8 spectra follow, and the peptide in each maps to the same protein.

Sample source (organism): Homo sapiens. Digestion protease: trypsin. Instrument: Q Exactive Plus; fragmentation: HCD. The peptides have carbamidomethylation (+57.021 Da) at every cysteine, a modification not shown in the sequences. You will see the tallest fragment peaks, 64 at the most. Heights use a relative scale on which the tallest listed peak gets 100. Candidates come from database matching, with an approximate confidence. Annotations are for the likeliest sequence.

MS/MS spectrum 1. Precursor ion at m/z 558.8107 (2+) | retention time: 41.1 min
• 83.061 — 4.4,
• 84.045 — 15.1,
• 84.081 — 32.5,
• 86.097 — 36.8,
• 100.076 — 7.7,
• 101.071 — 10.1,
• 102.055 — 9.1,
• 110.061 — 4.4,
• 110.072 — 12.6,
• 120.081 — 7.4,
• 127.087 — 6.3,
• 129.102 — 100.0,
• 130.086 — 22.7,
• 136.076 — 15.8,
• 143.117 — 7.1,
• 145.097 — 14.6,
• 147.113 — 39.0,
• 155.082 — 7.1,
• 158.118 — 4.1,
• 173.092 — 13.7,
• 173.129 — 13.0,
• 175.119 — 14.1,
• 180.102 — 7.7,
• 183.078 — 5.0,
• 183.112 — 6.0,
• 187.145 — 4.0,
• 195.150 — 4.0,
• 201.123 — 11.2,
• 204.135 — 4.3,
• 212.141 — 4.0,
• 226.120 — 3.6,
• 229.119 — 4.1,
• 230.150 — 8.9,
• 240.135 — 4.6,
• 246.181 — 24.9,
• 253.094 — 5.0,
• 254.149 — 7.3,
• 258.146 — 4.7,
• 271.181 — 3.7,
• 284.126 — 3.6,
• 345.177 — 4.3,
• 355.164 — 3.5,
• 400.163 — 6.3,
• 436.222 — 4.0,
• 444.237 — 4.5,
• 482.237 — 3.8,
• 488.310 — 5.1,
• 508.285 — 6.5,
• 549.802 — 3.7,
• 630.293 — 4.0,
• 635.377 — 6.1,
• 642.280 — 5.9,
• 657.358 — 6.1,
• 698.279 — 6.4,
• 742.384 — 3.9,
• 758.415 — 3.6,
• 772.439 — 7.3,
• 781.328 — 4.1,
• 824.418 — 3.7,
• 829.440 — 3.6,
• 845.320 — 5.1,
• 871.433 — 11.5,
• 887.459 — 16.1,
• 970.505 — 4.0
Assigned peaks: 84.05 is imm E-H2O, 84.08 is imm K-NH3, 86.10 is imm L/I, 102.06 is imm E, 110.07 is imm H, 120.08 is imm F, 129.10 is y1-H2O+, 130.09 is y1-NH3+, 147.11 is y1+, 212.14 is b2-H2O+, 230.15 is b2+, 246.18 is y2+, 345.18 is b3+, 400.16 is internal-DHF, 436.22 is b7++, 444.24 is y7++, 482.24 is b4+, 488.31 is y4+, 508.29 is y8++, 549.80 is precursor-H2O++, 635.38 is y5+, 742.38 is b6+, 772.44 is y6+, 871.43 is b7+, 887.46 is y7+, 970.51 is b8+
Assignment: TKDHFLEVK, firm

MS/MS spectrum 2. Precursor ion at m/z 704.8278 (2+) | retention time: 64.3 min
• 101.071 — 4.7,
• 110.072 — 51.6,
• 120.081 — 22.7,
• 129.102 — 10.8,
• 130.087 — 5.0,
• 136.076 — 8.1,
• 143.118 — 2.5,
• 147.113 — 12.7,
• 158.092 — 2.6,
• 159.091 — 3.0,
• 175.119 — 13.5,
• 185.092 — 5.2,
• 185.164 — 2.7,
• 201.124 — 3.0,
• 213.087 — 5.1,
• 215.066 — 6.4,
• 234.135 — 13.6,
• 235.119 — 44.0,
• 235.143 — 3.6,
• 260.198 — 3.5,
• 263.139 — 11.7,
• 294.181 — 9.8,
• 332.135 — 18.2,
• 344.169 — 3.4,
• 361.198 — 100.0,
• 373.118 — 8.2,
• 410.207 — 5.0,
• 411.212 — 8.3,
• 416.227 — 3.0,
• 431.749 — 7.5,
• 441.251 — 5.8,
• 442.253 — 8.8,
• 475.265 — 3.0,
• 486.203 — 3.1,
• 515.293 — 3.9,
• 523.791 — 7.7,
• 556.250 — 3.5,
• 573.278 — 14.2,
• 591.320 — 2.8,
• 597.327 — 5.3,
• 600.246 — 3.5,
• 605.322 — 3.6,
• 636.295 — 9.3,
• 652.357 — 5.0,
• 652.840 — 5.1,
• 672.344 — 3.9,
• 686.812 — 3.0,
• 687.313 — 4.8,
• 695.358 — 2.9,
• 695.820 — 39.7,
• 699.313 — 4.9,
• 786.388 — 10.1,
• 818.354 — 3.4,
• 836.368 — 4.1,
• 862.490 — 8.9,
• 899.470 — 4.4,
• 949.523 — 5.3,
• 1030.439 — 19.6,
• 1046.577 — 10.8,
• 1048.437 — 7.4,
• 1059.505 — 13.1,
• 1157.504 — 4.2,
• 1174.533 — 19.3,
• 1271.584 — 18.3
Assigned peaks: 110.07 is imm H, 158.09 is y1-NH3+, 159.09 is imm W, 175.12 is y1+, 185.09 is internal-PD-CO, 213.09 is internal-PD, 235.12 is b2+, 332.14 is b3-H2O+, 344.17 is y2-NH3+, 361.20 is y2+, 373.12 is internal-PDC, 486.20 is internal-PDCI, 556.25 is y4-NH3+, 573.28 is y4+, 600.25 is internal-PDCIN, 636.30 is y10++, 672.34 is y5+, 695.82 is precursor-H2O++, 699.31 is internal-PDCINV, 786.39 is y6+, 818.35 is b7-H2O+, 836.37 is b7+, 899.47 is y7+, 1030.44 is b9-H2O+, 1059.51 is y8+, 1157.50 is y9-NH3+, 1174.53 is y9+, 1271.58 is y10+
Assignment: HPDCINVPDWR, firm

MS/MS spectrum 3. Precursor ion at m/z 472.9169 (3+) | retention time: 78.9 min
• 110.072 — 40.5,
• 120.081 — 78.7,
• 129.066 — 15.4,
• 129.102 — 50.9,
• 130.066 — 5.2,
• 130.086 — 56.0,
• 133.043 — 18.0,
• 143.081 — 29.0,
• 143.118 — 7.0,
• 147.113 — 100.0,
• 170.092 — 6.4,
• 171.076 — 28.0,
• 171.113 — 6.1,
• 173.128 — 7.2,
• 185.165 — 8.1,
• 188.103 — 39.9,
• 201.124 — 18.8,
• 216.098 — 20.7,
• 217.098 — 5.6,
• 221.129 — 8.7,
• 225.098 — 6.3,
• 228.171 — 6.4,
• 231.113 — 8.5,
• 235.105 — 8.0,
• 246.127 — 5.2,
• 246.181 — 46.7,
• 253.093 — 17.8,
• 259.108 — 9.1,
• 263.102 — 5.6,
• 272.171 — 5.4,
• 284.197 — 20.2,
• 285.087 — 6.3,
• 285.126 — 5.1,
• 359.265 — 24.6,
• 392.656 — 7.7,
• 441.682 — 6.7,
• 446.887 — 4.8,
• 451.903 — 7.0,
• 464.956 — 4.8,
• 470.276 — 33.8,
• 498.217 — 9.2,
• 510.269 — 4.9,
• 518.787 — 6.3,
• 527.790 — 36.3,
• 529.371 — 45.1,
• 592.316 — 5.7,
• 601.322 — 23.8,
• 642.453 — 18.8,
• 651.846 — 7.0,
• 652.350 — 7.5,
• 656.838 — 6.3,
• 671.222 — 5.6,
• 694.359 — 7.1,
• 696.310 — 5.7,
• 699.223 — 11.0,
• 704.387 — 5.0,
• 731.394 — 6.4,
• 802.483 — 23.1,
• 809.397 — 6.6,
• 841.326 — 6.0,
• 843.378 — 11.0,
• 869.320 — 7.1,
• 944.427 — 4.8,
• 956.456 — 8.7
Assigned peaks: 110.07 is imm H, 120.08 is imm F, 129.10 is y1-H2O+, 130.09 is y1-NH3+, 133.04 is imm C(cam), 143.12 is internal-LG-CO, 147.11 is y1+, 171.11 is internal-LG, 188.10 is a2+, 216.10 is b2+, 225.10 is internal-DH-CO, 228.17 is y2-H2O+, 235.11 is internal-FD-CO, 246.18 is y2+, 253.09 is internal-DH, 263.10 is internal-FD, 284.20 is internal-LGL, 359.27 is y3+, 470.28 is y8++, 518.79 is y9-H2O++, 527.79 is y9++, 529.37 is y5+, 592.32 is y10-H2O++, 601.32 is y10++, 642.45 is y6+, 651.85 is y11++, 652.35 is y11++ 13C, 802.48 is y7+
Assignment: NTFDHCLGLLVK, firm

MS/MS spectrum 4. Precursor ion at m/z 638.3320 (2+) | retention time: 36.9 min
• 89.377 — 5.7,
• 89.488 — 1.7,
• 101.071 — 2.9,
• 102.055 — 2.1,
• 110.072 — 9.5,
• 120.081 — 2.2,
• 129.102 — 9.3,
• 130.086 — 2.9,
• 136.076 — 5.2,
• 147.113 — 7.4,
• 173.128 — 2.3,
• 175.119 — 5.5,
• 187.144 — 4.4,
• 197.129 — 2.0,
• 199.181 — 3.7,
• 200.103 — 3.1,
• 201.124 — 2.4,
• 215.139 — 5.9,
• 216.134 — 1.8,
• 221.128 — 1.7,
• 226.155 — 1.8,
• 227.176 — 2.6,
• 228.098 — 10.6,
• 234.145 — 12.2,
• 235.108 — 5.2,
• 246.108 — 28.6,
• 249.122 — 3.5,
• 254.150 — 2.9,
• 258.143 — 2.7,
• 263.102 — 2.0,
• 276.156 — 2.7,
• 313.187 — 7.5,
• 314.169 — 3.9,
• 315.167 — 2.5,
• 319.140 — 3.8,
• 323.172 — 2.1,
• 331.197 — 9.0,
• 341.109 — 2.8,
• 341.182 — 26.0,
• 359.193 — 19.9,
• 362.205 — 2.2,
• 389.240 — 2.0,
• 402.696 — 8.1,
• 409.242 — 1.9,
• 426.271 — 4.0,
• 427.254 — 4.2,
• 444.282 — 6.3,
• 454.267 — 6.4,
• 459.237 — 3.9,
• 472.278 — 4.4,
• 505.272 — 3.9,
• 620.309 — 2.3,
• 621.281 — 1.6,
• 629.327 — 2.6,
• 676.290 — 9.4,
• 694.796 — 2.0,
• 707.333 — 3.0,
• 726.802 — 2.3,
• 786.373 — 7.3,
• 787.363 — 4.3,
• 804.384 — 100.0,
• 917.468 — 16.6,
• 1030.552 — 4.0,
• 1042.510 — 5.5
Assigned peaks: 129.10 is y1-H2O+, 130.09 is y1-NH3+, 147.11 is y1+, 187.14 is internal-TL-CO, 197.13 is internal-TL-H2O, 199.18 is internal-LL-CO, 215.14 is internal-TL, 216.13 is y2-H2O+, 227.18 is internal-LL, 228.10 is b3-H2O+, 234.15 is y2+, 246.11 is b3+, 331.20 is a4+, 341.18 is b4-H2O+, 359.19 is b4+, 402.70 is y7++, 444.28 is a5+, 454.27 is b5-H2O+, 459.24 is y8++, 472.28 is b5+, 505.27 is y4+, 629.33 is precursor-H2O++, 707.33 is y6+, 786.37 is y7-H2O+, 787.36 is y7-NH3+, 804.38 is y7+, 917.47 is y8+, 1030.55 is y9+, 1042.51 is b10+
Assignment: SGTLLPSDRDSK, firm

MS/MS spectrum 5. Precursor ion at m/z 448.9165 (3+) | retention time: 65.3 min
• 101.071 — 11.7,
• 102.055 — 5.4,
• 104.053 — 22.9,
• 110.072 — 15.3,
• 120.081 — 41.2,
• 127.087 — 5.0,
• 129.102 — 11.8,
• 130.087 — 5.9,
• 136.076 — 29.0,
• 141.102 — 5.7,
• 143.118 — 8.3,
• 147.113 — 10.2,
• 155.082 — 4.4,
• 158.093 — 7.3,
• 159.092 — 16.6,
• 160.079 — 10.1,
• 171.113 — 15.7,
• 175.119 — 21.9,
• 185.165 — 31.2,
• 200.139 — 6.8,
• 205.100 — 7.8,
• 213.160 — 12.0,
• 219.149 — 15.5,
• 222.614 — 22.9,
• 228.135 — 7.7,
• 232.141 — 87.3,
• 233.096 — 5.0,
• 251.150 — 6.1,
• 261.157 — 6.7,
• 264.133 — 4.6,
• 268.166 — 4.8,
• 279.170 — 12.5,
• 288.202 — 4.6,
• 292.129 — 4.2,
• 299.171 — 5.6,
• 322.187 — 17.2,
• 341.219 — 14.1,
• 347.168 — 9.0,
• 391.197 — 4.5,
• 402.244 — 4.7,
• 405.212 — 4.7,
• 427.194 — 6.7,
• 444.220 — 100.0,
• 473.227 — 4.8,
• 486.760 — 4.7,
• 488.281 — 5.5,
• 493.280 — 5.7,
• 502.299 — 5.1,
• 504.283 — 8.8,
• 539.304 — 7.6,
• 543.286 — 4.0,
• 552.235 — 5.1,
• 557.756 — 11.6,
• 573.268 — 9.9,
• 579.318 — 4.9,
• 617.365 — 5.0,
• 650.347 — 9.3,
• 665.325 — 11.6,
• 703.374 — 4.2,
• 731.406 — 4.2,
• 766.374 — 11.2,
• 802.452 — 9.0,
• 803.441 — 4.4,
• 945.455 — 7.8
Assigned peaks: 101.07 is imm Q, 136.08 is imm Y, 143.12 is internal-AV-CO, 158.09 is y1-NH3+, 171.11 is internal-AV, 175.12 is y1+, 185.17 is a2+, 200.14 is internal-VQ-CO, 213.16 is b2+, 222.61 is y4++, 228.14 is internal-VQ, 232.14 is y2+, 264.13 is internal-QY-CO, 268.17 is internal-AVP, 292.13 is internal-QY, 299.17 is internal-LNA, 341.22 is b3+, 347.17 is y3+, 391.20 is internal-VQY, 405.21 is internal-QYL, 427.19 is y4-NH3+, 444.22 is y4+, 504.28 is b4+, 543.29 is y5+, 617.37 is b5+, 731.41 is b6+, 802.45 is b7+
Assignment: LVQYLNAVPDGR, firm

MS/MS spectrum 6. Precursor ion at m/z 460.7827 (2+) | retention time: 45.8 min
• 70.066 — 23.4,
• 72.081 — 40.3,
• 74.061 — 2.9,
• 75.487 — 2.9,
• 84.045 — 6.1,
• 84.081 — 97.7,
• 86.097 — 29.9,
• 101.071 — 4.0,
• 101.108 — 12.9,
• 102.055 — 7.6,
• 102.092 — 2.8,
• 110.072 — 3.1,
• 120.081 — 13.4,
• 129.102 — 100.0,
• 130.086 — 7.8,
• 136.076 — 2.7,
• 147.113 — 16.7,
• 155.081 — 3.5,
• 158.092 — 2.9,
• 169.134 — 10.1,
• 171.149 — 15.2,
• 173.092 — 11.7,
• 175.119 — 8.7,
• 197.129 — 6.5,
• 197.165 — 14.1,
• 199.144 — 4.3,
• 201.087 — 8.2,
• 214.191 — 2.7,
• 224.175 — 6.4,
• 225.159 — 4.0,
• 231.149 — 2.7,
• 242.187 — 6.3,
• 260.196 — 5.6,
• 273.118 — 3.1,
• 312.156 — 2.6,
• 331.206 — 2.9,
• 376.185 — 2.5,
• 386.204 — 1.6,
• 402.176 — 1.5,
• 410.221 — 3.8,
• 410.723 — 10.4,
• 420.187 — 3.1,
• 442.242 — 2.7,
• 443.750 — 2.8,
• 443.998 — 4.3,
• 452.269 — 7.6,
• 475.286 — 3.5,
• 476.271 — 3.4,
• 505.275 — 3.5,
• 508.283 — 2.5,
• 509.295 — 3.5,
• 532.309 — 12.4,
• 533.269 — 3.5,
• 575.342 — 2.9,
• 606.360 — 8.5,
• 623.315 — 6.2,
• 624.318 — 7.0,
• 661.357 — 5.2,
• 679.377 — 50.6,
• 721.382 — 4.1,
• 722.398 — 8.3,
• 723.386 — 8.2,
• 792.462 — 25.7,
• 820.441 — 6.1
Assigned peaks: 84.05 is imm Q-NH3, 84.08 is imm K-NH3, 86.10 is imm L/I, 101.07 is imm Q, 101.11 is a1+, 120.08 is imm F, 129.10 is y1-H2O+, 130.09 is y1-NH3+, 147.11 is y1+, 214.19 is a2+, 224.18 is b2-H2O+, 225.16 is b2-NH3+, 242.19 is b2+, 260.20 is y2+, 273.12 is internal-GSQ, 386.20 is internal-GSQL, 420.19 is internal-FGSQ, 452.27 is precursor-NH3++, 475.29 is y4+, 532.31 is y5+, 679.38 is y6+, 792.46 is y7+
Assignment: KLFGSQLK, firm

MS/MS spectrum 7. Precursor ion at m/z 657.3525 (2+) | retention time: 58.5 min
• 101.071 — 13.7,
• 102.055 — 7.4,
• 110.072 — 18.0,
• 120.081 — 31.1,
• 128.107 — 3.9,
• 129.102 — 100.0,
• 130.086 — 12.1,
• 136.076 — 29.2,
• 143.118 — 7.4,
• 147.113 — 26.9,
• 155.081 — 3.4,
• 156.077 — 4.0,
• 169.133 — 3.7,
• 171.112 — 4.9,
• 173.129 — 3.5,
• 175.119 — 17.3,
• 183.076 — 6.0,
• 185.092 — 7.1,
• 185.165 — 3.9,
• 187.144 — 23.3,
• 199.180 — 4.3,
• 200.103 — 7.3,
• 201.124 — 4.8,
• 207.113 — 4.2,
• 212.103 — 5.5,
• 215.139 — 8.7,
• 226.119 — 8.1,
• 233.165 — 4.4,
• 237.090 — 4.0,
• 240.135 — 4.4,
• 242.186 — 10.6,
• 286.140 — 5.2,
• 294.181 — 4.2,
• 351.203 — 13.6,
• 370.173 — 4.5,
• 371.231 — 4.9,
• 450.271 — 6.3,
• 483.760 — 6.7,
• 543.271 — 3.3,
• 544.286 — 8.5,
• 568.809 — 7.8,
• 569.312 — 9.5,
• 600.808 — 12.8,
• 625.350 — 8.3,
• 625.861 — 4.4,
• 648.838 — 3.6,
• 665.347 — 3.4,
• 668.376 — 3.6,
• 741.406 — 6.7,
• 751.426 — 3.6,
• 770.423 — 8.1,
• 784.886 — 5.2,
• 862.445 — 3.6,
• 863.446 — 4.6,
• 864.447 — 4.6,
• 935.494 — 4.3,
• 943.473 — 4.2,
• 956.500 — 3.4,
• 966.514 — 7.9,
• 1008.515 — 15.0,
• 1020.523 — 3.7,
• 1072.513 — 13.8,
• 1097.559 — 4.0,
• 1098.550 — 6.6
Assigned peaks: 101.07 is imm Q, 102.06 is imm E, 120.08 is imm F, 129.10 is y1-H2O+, 130.09 is y1-NH3+, 147.11 is y1+, 242.19 is b2+, 294.18 is y2+, 351.20 is y3+, 371.23 is b3+, 450.27 is y4+, 568.81 is y10-CH4SO++, 569.31 is y10-CH4SO++ 13C, 600.81 is y10++, 625.35 is precursor-CH4SO++, 648.84 is precursor-NH3++, 668.38 is y6+, 943.47 is y8+, 1008.52 is y9-CH4SO+, 1020.52 is b9+, 1072.51 is y9+
Assignment: LKEQM[+15.9949]AFVGFK, firm

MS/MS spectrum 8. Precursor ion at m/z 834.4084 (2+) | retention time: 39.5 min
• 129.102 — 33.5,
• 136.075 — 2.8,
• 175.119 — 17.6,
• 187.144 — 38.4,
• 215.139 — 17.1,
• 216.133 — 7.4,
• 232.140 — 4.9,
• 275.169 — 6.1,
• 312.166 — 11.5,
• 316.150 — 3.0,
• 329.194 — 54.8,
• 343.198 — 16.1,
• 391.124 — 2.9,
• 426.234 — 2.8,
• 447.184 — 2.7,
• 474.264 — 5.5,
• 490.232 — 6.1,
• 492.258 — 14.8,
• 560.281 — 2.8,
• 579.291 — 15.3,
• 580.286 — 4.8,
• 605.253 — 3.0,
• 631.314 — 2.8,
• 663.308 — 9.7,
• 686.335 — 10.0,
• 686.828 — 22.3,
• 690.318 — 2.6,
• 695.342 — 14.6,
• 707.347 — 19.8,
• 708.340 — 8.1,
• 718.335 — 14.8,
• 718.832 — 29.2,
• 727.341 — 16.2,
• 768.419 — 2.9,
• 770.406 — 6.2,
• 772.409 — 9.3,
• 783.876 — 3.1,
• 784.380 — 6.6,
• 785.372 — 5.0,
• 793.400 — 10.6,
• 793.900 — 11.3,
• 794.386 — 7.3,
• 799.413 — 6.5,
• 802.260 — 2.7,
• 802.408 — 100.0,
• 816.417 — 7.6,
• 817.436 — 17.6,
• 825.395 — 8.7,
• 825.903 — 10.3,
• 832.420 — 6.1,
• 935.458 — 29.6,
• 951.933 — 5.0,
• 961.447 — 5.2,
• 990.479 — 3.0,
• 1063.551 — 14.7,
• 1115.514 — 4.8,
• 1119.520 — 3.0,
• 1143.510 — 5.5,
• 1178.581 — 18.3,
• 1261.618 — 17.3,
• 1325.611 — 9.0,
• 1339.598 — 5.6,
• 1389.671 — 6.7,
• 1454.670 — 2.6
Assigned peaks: 136.08 is imm Y, 175.12 is y1+, 187.14 is a2+, 215.14 is b2+, 232.14 is y2+, 312.17 is y3-NH3+, 329.19 is y3+, 343.20 is b3+, 426.23 is b4-CH4SO+, 490.23 is b4+, 492.26 is y4+, 579.29 is y5+, 605.25 is b5+, 631.31 is y11-CH4SO++, 663.31 is y11++, 690.32 is y6-NH3+, 695.34 is y12-CH4SO++, 707.35 is y6+, 718.34 is y12-H2O++, 718.83 is b12++, 727.34 is y12++, 768.42 is b7-CH4SO+, 783.88 is y13++, 802.41 is precursor-CH4SO++, 825.40 is precursor-H2O++, 825.90 is precursor-NH3++, 832.42 is b7+, 935.46 is y8+, 1063.55 is y9+, 1178.58 is y10+, 1261.62 is y11-CH4SO+, 1325.61 is y11+, 1339.60 is b11+, 1389.67 is y12-CH4SO+
Assignment: TLQM[+15.9949]DKVEQSYPGR, firm

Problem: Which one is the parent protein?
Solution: Cell migration-inducing and hyaluronan-binding protein (CEMIP, Q8WUJ3).

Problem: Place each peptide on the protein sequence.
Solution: LVQYLNAVPDGR (219-230), NTFDHCLGLLVK (623-634), SGTLLPSDRDSK (635-646), HPDCINVPDWR (983-993), TLQMDKVEQSYPGR (1113-1126), KLFGSQLK (1198-1205), TKDHFLEVK (1206-1214), LKEQMAFVGFK (1318-1328).

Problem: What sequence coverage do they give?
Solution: Covered: 89 of 1361 residues = 7%.